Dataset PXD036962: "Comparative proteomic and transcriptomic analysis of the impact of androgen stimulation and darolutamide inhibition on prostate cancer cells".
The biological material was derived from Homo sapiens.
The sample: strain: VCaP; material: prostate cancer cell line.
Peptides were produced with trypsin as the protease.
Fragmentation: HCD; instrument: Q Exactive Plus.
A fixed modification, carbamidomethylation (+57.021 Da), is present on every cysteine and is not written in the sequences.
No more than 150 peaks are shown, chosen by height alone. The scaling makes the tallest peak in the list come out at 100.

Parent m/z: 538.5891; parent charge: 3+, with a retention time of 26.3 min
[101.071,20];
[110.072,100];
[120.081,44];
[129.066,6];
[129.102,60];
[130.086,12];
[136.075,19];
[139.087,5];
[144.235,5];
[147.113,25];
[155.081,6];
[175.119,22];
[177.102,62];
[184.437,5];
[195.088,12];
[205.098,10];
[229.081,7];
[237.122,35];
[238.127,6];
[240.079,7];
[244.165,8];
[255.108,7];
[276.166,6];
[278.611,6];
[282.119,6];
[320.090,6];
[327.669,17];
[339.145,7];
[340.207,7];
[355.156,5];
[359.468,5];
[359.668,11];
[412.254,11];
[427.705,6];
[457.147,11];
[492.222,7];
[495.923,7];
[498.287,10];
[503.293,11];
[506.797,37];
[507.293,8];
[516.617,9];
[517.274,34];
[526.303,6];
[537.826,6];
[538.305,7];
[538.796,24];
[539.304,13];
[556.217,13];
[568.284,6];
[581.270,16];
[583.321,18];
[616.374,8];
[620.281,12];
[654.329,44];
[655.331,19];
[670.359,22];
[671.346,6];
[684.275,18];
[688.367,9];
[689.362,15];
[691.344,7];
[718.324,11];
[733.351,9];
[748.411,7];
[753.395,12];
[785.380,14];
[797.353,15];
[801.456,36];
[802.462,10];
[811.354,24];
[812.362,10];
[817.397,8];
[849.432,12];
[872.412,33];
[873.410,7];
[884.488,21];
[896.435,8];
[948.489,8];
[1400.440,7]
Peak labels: Imm-Q 101.07, Imm-H 110.07, y(1) 175.12, b(2) 195.09, b(4)++ 229.08, y(2) 276.17, b(5)++ 278.61, a(3) 282.12, internal GDM(+15.99) 320.09, y(6)-CH4SO++ 327.67, y(6)++ 359.67, b(4) 457.15, b(5)-CH4SO 492.22, y(5)-CH4SO 517.27, b(5) 556.22, y(5) 581.27, b(6)-CH4SO 620.28, y(6)-CH4SO 654.33, y(6)-CH4SO 13C 655.33, b(6) 684.28, y(6) 718.32, y(7)-CH4SO 753.40, b(7) 797.35, y(7) 817.40, b(8) 896.44
Peptide: HGDM(+15.99)VQLVHGM(+15.99)TTR, 0.99
PTMs: oxidation on M4 and oxidation on M11; Calculated monoisotopic mass: 1612.7450 Da; Mass error: +0.3 ppm; Intensity explained: 36%; Species: Homo sapiens; Measured neutral mass: 1612.745 Da; Residues the ladder does not order: H1-G2, D3-M4, G10-T12
Likely interfering peptide: KM(+15.99)GQLASGIR, charge 2, m/z 538.80; its peaks: y(5) 503.29, y(6) 616.37, y(8) 801.46, y(9) 948.49